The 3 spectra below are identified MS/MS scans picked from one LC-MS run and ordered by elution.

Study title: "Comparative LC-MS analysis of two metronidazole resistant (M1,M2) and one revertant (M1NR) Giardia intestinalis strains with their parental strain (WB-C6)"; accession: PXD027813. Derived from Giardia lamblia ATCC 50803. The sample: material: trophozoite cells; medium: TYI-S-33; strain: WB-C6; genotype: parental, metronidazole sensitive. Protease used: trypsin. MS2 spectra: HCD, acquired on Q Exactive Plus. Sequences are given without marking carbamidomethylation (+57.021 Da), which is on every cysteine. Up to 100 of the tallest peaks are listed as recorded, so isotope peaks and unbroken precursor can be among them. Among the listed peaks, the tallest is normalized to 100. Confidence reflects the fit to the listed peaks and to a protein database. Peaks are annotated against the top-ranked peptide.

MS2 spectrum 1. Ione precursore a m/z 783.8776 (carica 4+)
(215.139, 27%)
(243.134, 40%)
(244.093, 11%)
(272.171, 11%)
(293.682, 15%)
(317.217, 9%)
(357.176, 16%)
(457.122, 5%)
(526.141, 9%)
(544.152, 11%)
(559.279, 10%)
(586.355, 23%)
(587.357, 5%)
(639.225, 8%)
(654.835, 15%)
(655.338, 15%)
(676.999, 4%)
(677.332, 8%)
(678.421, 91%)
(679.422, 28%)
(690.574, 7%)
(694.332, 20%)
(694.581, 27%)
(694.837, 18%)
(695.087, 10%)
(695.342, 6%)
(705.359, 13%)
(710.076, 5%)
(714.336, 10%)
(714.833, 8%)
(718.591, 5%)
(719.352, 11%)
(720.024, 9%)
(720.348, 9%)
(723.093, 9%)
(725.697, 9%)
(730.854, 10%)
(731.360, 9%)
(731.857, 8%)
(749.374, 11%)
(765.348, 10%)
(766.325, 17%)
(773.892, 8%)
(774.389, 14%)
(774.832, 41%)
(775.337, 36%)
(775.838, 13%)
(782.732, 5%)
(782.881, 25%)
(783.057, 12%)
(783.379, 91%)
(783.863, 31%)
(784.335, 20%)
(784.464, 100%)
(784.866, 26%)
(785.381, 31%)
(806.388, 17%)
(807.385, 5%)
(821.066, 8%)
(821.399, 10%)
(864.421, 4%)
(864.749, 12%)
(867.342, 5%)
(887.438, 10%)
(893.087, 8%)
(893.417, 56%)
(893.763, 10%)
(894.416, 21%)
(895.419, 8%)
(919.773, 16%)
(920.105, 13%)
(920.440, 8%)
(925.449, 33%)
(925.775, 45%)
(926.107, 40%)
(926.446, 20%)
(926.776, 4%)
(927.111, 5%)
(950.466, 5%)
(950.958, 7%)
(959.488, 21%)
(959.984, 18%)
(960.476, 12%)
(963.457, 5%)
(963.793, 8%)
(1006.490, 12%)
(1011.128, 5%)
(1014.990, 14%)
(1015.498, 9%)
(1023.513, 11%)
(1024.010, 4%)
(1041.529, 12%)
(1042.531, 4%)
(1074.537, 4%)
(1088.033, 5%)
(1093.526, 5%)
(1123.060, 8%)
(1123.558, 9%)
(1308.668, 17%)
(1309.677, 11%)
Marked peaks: y11 (1308.668) | y11++ (654.835) | y12++ +T (705.359) | y13++ +H (773.892) | y15++ +VQ (887.438) | y17++ +GS (959.488) | y18++ +Q (1023.513) | y20++ +AQ (1123.060) | y22+++ +DT (821.066) | y24+++ +SE (893.087) | y25+++ +P (925.449) | y25++++ (694.332) | y26+++ +N (963.457) | y27+++ +E (1006.490) | b2 +LE (243.134) | b3 +N (357.176) | y17-H2O++ (950.466) | y17-NH3++ (950.958) | y18-NH3++ (1014.990) | a2 (215.139) | parent++++ (783.379) | int(PQQTHQ) (720.348) | y11++ isotope (655.338) | y25++++ isotope (694.581) | y25++++ 2nd isotope (694.837) | y25++++ 3rd isotope (695.087) | y13++ isotope (774.389) | y22+++ isotope (821.399) | y24+++ isotope (893.417) | y25+++ isotope (925.775) | y25+++ 2nd isotope (926.107) | y25+++ 3rd isotope (926.446) | y17++ isotope (959.984) | y26+++ isotope (963.793) | y18-NH3++ isotope (1015.498) | y18++ isotope (1024.010) | y20++ isotope (1123.558) | y11 isotope (1309.677)
Peptide: LENPSEDTAQQGSVQHTPQQTHQTLAER as its M+2 isotope
Assignment confidence: 90%
Elemental formula: C128H204N42O50
Explained intensity: 44%
Cleavages seen: 12 of 27
Species: Giardia intestinalis

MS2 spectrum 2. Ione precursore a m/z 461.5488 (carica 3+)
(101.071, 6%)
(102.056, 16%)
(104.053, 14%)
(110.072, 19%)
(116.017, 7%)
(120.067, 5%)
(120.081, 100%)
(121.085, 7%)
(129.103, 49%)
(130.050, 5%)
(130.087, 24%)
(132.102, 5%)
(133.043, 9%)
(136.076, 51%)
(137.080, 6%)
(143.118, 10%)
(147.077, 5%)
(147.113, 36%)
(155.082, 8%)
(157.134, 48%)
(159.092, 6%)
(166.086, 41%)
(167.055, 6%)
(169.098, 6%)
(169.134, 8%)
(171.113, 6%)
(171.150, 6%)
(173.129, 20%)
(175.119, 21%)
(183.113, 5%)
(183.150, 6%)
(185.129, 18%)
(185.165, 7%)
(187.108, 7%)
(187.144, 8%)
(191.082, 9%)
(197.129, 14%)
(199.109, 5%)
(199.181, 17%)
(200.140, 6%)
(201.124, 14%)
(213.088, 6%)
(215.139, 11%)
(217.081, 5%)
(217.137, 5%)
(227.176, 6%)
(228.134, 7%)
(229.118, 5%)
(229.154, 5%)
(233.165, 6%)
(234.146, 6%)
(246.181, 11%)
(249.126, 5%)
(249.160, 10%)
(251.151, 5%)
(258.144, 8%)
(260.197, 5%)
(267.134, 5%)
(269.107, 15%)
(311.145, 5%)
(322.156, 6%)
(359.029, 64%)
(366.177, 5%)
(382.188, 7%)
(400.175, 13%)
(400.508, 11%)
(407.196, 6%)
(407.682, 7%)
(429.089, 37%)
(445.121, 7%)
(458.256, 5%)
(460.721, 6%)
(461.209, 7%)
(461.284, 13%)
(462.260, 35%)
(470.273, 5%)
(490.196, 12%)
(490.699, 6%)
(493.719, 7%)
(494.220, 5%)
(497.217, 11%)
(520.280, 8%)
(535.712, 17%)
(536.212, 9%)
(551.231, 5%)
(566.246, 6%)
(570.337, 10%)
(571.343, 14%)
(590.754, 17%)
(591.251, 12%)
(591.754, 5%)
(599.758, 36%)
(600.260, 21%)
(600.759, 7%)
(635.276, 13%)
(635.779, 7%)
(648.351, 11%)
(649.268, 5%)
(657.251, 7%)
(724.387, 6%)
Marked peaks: y1 +K (147.113) | y2 +S (234.146) | y9++ (493.719) | y10++ +D (551.231) | y11++ +P (599.758) | y11+++ (400.175) | y12++ +A (635.276) | b2 +LA (185.129) | y1-H2O (129.103) | y1-NH3 (130.087) | y11-H2O++ (590.754) | a2 (157.134) | immonium Q (101.071) | immonium M (104.053) | y11+++ isotope (400.508) | y9++ isotope (494.220) | y11-H2O++ isotope (591.251) | y11-H2O++ 2nd isotope (591.754) | y11++ isotope (600.260) | y11++ 2nd isotope (600.759) | y12++ isotope (635.779)
Peptide: LAPDVQAMDVASK plus a calcium ion in place of two protons (+37.947 Da), site not determined
Assignment confidence: 90%
Species: Giardia intestinalis

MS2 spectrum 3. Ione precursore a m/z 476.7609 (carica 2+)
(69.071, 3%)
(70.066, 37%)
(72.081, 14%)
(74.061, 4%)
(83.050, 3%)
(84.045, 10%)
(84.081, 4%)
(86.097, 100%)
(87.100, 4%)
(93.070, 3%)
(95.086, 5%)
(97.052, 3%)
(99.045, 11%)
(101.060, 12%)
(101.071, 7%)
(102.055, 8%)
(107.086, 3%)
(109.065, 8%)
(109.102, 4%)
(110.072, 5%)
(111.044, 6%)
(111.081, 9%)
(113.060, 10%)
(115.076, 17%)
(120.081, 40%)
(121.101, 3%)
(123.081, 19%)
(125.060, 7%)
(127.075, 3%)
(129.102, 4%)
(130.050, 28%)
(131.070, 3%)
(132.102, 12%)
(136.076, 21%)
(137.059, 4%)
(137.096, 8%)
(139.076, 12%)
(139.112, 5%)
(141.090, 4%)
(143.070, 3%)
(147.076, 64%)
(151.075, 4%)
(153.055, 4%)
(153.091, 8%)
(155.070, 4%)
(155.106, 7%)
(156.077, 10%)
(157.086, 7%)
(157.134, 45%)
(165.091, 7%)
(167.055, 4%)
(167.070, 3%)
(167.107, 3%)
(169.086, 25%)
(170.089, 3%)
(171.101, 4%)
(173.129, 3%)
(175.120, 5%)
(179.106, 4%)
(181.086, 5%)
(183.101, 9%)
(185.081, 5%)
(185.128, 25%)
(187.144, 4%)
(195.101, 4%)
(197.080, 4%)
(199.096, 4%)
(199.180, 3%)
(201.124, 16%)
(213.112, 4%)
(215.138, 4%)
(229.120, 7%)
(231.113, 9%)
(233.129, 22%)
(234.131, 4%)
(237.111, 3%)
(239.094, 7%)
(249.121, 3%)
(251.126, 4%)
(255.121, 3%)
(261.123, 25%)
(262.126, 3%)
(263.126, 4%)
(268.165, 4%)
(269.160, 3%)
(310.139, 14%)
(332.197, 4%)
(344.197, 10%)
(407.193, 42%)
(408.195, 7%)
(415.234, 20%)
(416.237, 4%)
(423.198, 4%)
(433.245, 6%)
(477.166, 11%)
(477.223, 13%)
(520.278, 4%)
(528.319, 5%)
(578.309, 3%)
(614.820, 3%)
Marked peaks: y1 +Q (147.076) | y2 +Y (310.139) | y3 +P (407.193) | y4 +I (520.278) | b2 +AL (185.128) | b3 +F (332.197) | b4 +T (433.245) | y1-NH3 (130.050) | b4-H2O (415.234) | b5-H2O (528.319) | a2 (157.134) | int(TI-CO) (187.144) | int(TI) (215.138) | int(FT-H2O) (231.113) | int(PY-CO) (233.129) | int(FT) (249.121) | int(PY) (261.123) | immonium P (70.066) | immonium T (74.061) | immonium Q-NH3 (84.045) | immonium L/I (86.097) | immonium Q (101.071) | immonium F (120.081) | immonium Y (136.076) | immonium L/I isotope (87.100) | int(PY-CO) isotope (234.131) | int(PY) isotope (262.126) | y3 isotope (408.195) | b4-H2O isotope (416.237)
Peptide: ALFTIPYQ
Assignment confidence: 99%
Elemental formula: C47H69N9O12
Precursor mass error: +0.7 ppm
Explained intensity: 55%
Cleavages seen: 6 of 7
Species: Giardia intestinalis